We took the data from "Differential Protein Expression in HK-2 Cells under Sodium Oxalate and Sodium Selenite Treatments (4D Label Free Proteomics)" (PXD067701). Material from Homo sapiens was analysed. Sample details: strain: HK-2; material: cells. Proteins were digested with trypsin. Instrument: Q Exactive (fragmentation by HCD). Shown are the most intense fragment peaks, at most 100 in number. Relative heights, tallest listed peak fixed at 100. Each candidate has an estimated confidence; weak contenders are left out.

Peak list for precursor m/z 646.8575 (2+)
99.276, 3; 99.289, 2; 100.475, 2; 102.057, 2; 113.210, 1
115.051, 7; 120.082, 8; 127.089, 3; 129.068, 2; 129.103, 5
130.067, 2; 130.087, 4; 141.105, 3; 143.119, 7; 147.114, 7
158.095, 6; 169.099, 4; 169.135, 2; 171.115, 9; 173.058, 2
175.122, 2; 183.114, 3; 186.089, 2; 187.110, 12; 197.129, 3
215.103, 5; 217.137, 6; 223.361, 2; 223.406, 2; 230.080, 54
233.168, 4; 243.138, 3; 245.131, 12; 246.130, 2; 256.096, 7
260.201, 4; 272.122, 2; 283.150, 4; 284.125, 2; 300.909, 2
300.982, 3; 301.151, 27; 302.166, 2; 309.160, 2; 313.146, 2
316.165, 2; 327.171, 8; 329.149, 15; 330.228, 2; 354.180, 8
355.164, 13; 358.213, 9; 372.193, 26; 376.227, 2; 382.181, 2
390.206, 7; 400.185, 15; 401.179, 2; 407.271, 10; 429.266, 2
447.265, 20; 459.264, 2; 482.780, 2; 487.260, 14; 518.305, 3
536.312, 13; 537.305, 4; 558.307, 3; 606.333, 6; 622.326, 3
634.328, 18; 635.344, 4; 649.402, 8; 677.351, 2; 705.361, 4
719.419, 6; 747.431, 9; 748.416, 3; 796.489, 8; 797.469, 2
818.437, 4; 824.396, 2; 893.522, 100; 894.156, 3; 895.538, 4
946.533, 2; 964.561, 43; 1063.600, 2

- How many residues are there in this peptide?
  Number of residues: 12.

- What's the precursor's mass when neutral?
  From (m/z − 1.00728) × 2 we get 1291.700 Da.

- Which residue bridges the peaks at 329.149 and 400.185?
  Between the peaks lies a gap of 71.036, matching alanine (A), for which the residue mass is 71.037.

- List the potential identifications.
  - GGDVAPFIEFLK (firm, 99%)

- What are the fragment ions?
  102.06 [imm. E], 115.05 [b2], 120.08 [imm. F], 129.10 [y1-18], 130.09 [y1-17], 141.11 [internal AP-28], 143.12 [internal VA-28], 147.11 [y1], 169.10 [internal AP], 171.12 [internal VA], 173.06 [internal GD], 187.11 [internal DV-28], 215.10 [internal DV], 217.14 [internal PF-28], 230.08 [b3], 243.14 [internal IE], 245.13 [internal PF], 260.20 [y2], 301.15 [a4], 329.15 [b4], 358.21 [internal PFI], 372.19 [a5], 382.18 [b5-18], 390.21 [internal FIE], 400.19 [b5], 407.27 [y3], 447.27 [y7^2+], 482.78 [y8^2+], 487.26 [internal PFIE], 518.31 [y4-18], 536.31 [y4], 634.33 [internal PFIEF], 649.40 [y5], 893.52 [y7], 964.56 [y8]

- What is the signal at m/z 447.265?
  m/z 447.265: y7^2+, the last 7 residues (PFIEFLK), charge 2+.

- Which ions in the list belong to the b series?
  b2, b3, b4 and b5.

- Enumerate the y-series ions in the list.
  y1, y2, y3, y4, y5, y7 and y8.

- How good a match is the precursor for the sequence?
  The deviation from the calculated m/z of 646.8479 is +14.8 ppm.